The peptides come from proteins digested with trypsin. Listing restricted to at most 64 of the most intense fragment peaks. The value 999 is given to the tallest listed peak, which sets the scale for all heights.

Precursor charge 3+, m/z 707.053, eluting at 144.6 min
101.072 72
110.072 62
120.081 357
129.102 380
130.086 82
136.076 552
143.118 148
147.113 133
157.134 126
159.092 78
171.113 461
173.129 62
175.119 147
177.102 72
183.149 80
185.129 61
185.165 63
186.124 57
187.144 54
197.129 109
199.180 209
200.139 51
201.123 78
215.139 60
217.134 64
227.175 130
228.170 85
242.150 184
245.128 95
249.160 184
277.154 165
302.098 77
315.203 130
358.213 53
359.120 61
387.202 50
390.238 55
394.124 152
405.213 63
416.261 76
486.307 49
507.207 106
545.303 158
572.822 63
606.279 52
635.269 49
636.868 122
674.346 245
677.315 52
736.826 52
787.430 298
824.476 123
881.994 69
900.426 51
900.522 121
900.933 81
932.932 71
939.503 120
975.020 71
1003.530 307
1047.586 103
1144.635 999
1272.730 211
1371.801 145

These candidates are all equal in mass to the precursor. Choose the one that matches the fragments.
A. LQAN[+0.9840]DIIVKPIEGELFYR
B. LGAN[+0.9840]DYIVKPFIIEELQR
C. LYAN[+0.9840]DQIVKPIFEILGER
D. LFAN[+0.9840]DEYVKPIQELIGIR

Answer: B

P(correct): 99%
Fragment annotation: y9 = 1144.635; immonium Y = 136.076; b2 = 171.113; immonium F = 120.081; y17^2 = 1003.530; y6 = 787.430; y5 = 674.346; y10 = 1272.730; internal-II-CO = 199.180; b3 = 242.150; internal-YI-CO = 249.160; internal-YI = 277.154; y4 = 545.303; internal-N[+0.9840]DY = 394.124; a2 = 143.118; y1 = 175.119; y11 = 1371.801; internal-II = 227.175; y13^2 = 824.476; y10^2 = 636.868; y7 = 900.522; y15^2 = 939.503; internal-N[+0.9840]DYI = 507.207; y8 = 1047.586; internal-PF = 245.128; internal-VK = 228.170; internal-AN[+0.9840]D = 302.098; y3 = 416.261; immonium Q = 101.072; y16^2 = 975.020; y14^2 = 881.994; internal-PF-CO = 217.134; y9^2 = 572.822; internal-GAN[+0.9840]D = 359.120; internal-PFI = 358.213; b6 = 635.269; internal-KPFI = 486.307